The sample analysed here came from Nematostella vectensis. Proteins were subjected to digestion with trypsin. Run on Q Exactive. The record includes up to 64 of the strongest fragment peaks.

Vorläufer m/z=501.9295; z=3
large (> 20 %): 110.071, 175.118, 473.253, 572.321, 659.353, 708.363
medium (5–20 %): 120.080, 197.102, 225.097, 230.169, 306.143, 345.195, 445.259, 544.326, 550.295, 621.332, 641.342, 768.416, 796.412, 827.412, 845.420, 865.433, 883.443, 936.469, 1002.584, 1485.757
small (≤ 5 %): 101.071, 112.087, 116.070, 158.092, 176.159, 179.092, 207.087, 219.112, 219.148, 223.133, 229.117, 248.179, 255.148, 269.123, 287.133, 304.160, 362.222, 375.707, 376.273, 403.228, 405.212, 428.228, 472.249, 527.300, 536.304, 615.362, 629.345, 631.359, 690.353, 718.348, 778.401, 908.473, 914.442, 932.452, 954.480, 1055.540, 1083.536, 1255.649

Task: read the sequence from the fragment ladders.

Precursor record: m/z 501.9295 | charge 3+ | neutral mass 1502.767 Da.

y-ion ladder, read starting at the C-terminus, from H2O plus a proton (19.018):
y1 175.118: +156.100 = R
y2 304.160: +129.042 = E
y3 403.228: +99.068 = V
y4 550.295: +147.067 = F
y5 621.332: +71.037 = A
y6 708.363: +87.031 = S
y7 845.420: +137.057 = H
y8 932.452: +87.032 = S
Remainder from the last y ion to MH+: 571.32 = residues left unassigned

Reading the b ions from the N-terminus, with a proton (1.007) as the start:
b1 345.195: +344.188 = D with the terminal +229.16
b2 473.253: +128.058 = Q
b3 572.321: +99.068 = V
b4 659.353: +87.032 = S
b5 796.412: +137.059 = H
b6 883.443: +87.031 = S
b7 954.480: +71.037 = A

Matched to [+229.1629]-DQVSHSAFVER, 1502.768 Da calc.

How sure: firm
Fragment annotation: 110.071: immonium H, 708.363: y6, 473.253: b2, 659.353: b4, 175.118: y1, 572.321: b3, 621.332: y5, 641.342: b4-H2O, 345.195: b1, 230.169: intact tag, 845.420: y7, 550.295: y4, 544.326: a3, 865.433: b6-H2O, 827.412: y7-H2O, 225.097: internal-SH, 883.443: b6, 768.416: a5, 120.080: immonium F, 936.469: b7-H2O, 445.259: a2, 306.143: internal-SAF, 796.412: b5, 197.102: internal-SH-CO, 932.452: y8, 631.359: a4, 158.092: y1-NH3, 287.133: y2-NH3, 778.401: b5-H2O, 403.228: y3, 954.480: b7, 112.087: immonium R-NH3, 219.112: internal-AF, 690.353: y6-H2O, 207.087: internal-SH-H2O, 304.160: y2, 914.442: y8-H2O, 229.117: internal-VE, 1083.536: b8-H2O, 101.071: immonium Q, 405.212: internal-SAFV